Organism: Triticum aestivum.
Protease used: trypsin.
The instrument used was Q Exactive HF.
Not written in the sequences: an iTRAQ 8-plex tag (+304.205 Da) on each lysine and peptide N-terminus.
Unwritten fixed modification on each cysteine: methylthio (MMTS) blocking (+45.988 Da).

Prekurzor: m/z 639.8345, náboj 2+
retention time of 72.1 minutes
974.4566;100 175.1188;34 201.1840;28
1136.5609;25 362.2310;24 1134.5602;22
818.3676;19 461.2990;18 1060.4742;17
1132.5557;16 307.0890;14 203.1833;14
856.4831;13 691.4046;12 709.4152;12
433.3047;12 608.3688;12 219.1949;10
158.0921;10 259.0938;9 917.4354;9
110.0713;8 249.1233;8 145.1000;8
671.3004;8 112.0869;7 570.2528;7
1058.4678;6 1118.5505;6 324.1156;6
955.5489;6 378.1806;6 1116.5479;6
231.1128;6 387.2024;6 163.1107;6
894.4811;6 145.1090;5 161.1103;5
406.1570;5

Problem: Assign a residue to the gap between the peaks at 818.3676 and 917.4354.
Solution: The distance between the peaks is 99.0678, which fits the residue mass of valine (V), 99.0684.

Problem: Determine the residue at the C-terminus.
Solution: Arginine, i.e. R.

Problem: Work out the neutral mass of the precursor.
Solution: Evaluating 2 × (m/z − 1.00728) gives 1277.654 Da.

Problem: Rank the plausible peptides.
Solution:
#1 GVFTFVCR (99%)

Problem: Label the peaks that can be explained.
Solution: 112.0869 = Imm-R-NH3 | 158.0921 = y(1)-NH3 | 175.1188 = y(1) | 231.1128 = internal-FT-H2O | 249.1233 = internal-FT | 307.0890 = y(2)-NH3 | 324.1156 = y(2) | 362.2310 = b(1) | 406.1570 = y(3)-NH3 | 433.3047 = a(2) | 461.2990 = b(2) | 570.2528 = y(4) | 608.3688 = b(3) | 671.3004 = y(5) | 691.4046 = b(4)-H2O | 709.4152 = b(4) | 818.3676 = y(6) | 856.4831 = b(5) | 917.4354 = y(7) | 955.5489 = b(6)

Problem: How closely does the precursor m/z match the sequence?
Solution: The calculated value is m/z 639.8356, and the resulting error is -1.8 ppm.

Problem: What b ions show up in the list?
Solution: b1, b2, b3, b4, b5 and b6.

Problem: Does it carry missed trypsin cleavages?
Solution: No missed sites.

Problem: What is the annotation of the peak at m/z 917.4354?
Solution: m/z 917.4354, ion y(7), the last 7 residues (VFTFVCR), charge 1+.